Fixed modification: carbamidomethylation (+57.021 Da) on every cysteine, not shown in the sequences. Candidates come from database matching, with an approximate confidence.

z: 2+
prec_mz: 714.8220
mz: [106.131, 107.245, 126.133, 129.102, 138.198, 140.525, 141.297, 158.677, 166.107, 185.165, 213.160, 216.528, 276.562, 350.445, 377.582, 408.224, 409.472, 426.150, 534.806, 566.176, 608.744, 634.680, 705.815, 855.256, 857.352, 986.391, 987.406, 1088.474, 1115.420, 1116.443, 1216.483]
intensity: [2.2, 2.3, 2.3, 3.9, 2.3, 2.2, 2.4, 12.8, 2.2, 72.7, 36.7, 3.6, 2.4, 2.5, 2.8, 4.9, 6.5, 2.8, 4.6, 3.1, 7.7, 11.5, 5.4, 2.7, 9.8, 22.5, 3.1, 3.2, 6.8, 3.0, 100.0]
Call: KGRTCEECNFK [60%]
Precursor neutral mass: 1427.629 Da
Marked peaks: 408.224 y3, 129.102 y1-H2O, 705.815 prec-H2O²⁺

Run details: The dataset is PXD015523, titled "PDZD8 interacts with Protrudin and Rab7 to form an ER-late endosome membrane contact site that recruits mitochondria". Source organism: Homo sapiens. Conditions of this sample: strain: HCT116; material: cells; treatment: DSP crosslinking; extract: immunoprecipitation, on-bead tryptic digest. The proteins underwent trypsin digestion. Data were collected on Q Exactive Plus. Charge deconvolution was applied to those fragments whose charge was readable.